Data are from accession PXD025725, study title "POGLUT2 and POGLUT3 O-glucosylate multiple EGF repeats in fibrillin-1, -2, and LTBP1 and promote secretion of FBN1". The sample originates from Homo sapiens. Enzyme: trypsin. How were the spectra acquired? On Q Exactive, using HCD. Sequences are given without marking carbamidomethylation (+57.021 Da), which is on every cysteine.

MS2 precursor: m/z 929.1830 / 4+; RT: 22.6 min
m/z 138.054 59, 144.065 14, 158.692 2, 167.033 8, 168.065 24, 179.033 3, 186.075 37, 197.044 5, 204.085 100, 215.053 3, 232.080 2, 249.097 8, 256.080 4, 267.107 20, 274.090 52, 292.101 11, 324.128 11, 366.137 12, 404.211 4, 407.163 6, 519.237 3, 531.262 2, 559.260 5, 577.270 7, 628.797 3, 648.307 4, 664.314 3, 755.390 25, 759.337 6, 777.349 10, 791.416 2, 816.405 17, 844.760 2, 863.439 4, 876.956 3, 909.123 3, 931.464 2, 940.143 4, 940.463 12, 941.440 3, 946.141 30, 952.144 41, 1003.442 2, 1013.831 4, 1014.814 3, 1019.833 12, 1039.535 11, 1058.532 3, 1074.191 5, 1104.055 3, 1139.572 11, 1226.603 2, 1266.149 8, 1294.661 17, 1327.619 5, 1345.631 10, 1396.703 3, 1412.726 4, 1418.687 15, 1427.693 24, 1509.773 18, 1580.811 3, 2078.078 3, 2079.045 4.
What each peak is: 404.211 = y(3); 519.237 = y(4); 816.405 = y(7); 1058.532 = y(9); 1412.726 = y(12); 1509.773 = y(13); 755.390 = y(13)^2; 1580.811 = y(14); 876.956 = y(16)^2; 1039.535 = y(19)^2; 1104.055 = y(20)^2; 1139.572 = y(21)^2; 1266.149 = y(24)^2; 1294.661 = y(25)^2; 863.439 = y(25)^3; 909.123 = y(26)^3; 267.107 = b(2); 324.128 = b(3); 577.270 = b(6); 648.307 = b(7); 777.349 = b(8); 1003.442 = b(10); 1345.631 = b(14); 249.097 = b(2)-H2O; 559.260 = b(6)-H2O; 759.337 = b(8)-H2O; 628.797 = b(13)-H2O^2; 1327.619 = b(14)-H2O; 664.314 = b(14)-H2O^2; 138.054 = oxonium HexNAc fragment; 144.065 = oxonium HexNAc fragment; 168.065 = oxonium HexNAc-2H2O; 186.075 = oxonium HexNAc-H2O; 204.085 = oxonium HexNAc; 274.090 = oxonium NeuAc-H2O; 292.101 = oxonium NeuAc; 366.137 = oxonium HexHexNAc; 952.144 = Y0^3; 1019.833 = Y1^3; 1427.693 = Y0^2
Assignment: EHGPGVAEPEVATAPPEKEIPSLDQEK with O-linked sugar of composition HexNAc2Hex1NeuAc1 (+859.307 Da) (unlocalised) [90%]